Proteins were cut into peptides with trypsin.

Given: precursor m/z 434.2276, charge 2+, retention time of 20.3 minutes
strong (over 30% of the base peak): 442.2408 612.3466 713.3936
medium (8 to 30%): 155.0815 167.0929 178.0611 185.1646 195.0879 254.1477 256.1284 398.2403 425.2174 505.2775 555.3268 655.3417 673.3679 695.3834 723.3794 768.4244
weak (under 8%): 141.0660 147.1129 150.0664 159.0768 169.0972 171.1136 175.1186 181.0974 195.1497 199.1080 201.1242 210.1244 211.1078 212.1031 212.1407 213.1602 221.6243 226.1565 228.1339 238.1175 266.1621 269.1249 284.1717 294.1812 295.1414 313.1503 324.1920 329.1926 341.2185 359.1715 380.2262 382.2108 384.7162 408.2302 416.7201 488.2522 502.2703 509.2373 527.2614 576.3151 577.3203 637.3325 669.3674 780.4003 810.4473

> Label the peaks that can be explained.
[(147.1129, "y1"), (167.0929, "a2"), (195.0879, "b2"), (226.1565, "y2-H2O"), (324.1920, "y3-NH3"), (341.2185, "y3"), (398.2403, "y4"), (673.3679, "y6")]

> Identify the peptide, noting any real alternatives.
1) GHFQGPPK, 0.95

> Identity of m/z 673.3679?
You are looking at y6 at m/z 673.3679, which corresponds to the last 6 residues (FQGPPK), charge 1+.

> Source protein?
Xin actin-binding repeat-containing protein 1 (XIRP1, Q702N8), residues 1572 to 1579.